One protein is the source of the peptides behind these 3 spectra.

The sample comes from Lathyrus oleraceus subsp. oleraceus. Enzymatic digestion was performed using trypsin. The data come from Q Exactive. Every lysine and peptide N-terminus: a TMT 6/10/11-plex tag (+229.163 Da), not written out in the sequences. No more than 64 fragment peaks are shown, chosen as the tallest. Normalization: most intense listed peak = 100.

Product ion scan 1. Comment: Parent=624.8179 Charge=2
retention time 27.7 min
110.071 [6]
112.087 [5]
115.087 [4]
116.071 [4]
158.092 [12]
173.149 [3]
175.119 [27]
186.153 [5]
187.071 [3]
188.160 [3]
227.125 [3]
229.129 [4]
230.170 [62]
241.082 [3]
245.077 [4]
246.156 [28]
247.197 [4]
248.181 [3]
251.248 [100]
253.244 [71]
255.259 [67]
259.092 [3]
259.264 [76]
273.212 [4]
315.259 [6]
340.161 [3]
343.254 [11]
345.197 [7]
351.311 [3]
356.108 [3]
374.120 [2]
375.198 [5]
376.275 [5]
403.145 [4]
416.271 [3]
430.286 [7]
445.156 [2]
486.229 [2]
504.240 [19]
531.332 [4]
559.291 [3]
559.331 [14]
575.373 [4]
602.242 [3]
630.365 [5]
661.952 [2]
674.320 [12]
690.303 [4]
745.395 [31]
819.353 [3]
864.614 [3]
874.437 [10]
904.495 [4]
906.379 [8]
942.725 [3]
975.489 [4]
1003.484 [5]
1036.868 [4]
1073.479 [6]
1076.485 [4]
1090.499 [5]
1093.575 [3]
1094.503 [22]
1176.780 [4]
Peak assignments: 230.170 whole tag, 745.395 b5, 246.156 y2, 175.119 y1, 504.240 y4, 559.331 b3, 158.092 y1-NH3, 343.254 b1, 874.437 b6, 906.379 y8, 430.286 b2, 315.259 a1, 1003.484 b7, 112.087 R-NH3 immonium, 630.365 b4, 375.198 y3, 531.332 a3, 690.303 y6, 975.489 a7, 229.129 y2-NH3, 403.145 int SEAD, 356.108 int DEE-H2O, 819.353 y7, 602.242 y5-NH3, 486.229 y4-H2O, 374.120 int DEE, 445.156 int EADE
Sequences that fit: {"LSEADEEAR": 0.99}

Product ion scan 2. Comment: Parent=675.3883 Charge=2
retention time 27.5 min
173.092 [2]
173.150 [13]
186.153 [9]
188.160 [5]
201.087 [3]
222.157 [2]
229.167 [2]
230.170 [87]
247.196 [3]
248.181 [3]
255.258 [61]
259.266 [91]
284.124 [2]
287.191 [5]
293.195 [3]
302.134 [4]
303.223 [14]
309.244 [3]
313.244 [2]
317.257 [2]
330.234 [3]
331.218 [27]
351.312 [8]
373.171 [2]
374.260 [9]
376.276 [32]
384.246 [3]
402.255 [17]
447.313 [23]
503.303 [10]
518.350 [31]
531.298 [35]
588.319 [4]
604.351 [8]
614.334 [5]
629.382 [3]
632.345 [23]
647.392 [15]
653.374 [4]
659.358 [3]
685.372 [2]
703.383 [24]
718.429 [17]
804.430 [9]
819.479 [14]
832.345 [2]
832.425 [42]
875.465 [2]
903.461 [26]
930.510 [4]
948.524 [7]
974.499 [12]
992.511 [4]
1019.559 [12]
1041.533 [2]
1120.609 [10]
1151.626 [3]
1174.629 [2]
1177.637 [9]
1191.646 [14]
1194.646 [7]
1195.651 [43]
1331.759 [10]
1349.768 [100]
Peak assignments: 1349.768 precursor, 230.170 whole tag, 832.425 b6, 531.298 b3, 376.276 y1, 518.350 y3, 331.218 b1, 903.461 b7, 703.383 b5, 447.313 y2, 632.345 b4, 402.255 b2, 718.429 y5, 647.392 y4, 303.223 a1, 819.479 y6, 974.499 b8, 1019.559 y8, 503.303 a3, 374.260 a2, 804.430 a6, 604.351 a4, 948.524 y7, 614.334 b4-H2O, 302.134 int AET, 930.510 y7-H2O, 629.382 y4-H2O, 384.246 b2-H2O, 201.087 int AE, 685.372 b5-H2O, 373.171 int AETA, 284.124 int AET-H2O, 173.092 int TA, 875.465 a7
Sequences that fit: {"TAETAEAAK": 0.99}

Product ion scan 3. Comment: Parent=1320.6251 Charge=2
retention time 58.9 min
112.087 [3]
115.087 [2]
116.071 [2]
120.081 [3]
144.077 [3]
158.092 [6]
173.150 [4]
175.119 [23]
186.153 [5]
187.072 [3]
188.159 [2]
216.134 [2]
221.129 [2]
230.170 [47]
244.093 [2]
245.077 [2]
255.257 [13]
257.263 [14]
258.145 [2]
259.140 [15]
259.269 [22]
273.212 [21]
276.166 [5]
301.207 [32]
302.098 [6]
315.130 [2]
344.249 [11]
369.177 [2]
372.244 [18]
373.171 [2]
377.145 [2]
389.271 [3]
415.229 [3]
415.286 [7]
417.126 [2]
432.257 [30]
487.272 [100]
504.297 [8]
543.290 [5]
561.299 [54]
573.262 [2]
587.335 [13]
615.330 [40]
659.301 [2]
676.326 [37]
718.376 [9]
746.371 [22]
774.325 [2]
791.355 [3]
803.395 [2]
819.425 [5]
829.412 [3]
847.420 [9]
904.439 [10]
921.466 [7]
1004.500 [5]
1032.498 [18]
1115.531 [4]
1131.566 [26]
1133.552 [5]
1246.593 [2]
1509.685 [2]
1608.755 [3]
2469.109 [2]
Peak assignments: 487.272 b3, 561.299 y5, 230.170 whole tag, 615.330 b4, 676.326 y6, 301.207 b1, 432.257 y4, 1131.566 y11, 175.119 y1, 746.371 b5, 273.212 a1, 1032.498 b8, 372.244 b2, 259.140 y2-NH3, 587.335 a4, 344.249 a2, 904.439 b7, 718.376 a5, 847.420 b6, 302.098 int DEG, 158.092 y1-NH3, 543.290 y5-H2O, 1004.500 a8, 1133.552 b9, 276.166 y2, 819.425 a6, 1115.531 b9-H2O, 791.355 y7, 415.229 y4-NH3, 187.072 int AD, 829.412 b6-H2O, 112.087 R-NH3 immonium, 1608.755 b13, 120.081 F immonium, 1509.685 b12, 659.301 y6-NH3, 417.126 int DDEG, 244.093 int DQ, 245.077 int DE, 1246.593 y12, 315.130 int ADQ, 377.145 int FND, 258.145 int GVT, 774.325 y7-NH3
Sequences that fit: {"AADQMTGQTFNDVGALDDEGVTR": 0.99}

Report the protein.
Late embryogenesis abundant protein ECP63-like domain-containing protein (KIW84_062107, A0A9D5A5D8, Pisum sativum).

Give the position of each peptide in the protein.
TAETAEAAK (270-278), LSEADEEAR (292-300), AADQMTGQTFNDVGALDDEGVTR (342-364).

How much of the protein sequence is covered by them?
They cover 11% of the protein, 41 of its 373 residues.